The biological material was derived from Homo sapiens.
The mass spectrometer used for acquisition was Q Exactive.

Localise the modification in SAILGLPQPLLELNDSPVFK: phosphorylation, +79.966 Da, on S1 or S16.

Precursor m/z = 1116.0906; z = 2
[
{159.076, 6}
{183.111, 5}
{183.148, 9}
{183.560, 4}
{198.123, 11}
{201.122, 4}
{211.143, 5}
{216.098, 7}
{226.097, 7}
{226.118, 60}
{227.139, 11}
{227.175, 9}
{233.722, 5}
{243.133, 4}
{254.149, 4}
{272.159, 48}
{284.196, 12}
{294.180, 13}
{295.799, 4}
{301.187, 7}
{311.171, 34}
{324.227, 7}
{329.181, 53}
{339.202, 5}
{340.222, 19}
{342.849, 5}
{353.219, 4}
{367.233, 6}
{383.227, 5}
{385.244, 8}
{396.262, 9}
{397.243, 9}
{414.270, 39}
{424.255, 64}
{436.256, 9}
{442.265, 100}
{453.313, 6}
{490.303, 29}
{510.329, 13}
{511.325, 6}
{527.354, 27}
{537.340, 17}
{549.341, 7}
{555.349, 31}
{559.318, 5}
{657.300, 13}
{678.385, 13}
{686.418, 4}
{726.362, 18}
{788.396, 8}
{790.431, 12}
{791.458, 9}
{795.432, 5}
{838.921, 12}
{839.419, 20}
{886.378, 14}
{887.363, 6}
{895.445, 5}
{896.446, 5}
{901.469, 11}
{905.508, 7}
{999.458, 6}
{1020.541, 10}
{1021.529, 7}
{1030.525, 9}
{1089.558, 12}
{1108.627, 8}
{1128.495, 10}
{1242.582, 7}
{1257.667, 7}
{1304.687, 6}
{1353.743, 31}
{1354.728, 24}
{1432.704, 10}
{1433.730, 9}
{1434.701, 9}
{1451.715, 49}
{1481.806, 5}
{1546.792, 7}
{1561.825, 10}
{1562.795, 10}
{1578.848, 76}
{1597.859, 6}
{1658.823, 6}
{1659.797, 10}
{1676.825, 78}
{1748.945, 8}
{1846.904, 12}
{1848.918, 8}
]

A fit to b5 at 442.265, y12 at 1451.715 and y14 at 1676.825 is obtained with S16 and not with S1. The site turns out to be S16: SAILGLPQPLLELNDS(+79.97)PVFK.

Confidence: 0.99
Peak assignments:
159.076	b2
183.148	internal-LP-CO
198.123	internal-PQ-CO
211.143	internal-LP
226.118	internal-PQ
227.175	internal-IL
243.133	internal-LE
254.149	b3-H2O
272.159	b3
284.196	internal-ILG
294.180	y2
324.227	internal-PLL
339.202	internal-LPQ
367.233	b4-H2O
385.244	b4
414.270	a5
424.255	b5-H2O
436.256	internal-LPQP
442.265	b5
490.303	y4
527.354	a6
537.340	b6-H2O
549.341	internal-PQPLL
555.349	b6
559.318	y5-H3PO4
657.300	y5
678.385	internal-PQPLLE
726.362	y12++
788.396	y7-H3PO4
838.921	y14++
839.419	y14++ isotope
886.378	y7
901.469	y8-H3PO4
999.458	y8
1030.525	y9-H3PO4
1128.495	y9
1353.743	y12-H3PO4
1354.728	y12-H3PO4 isotope
1434.701	y12-NH3
1451.715	y12
1481.806	y13-H3PO4
1578.848	y14-H3PO4
1658.823	y14-H2O
1659.797	y14-NH3
1676.825	y14
1748.945	y16-H3PO4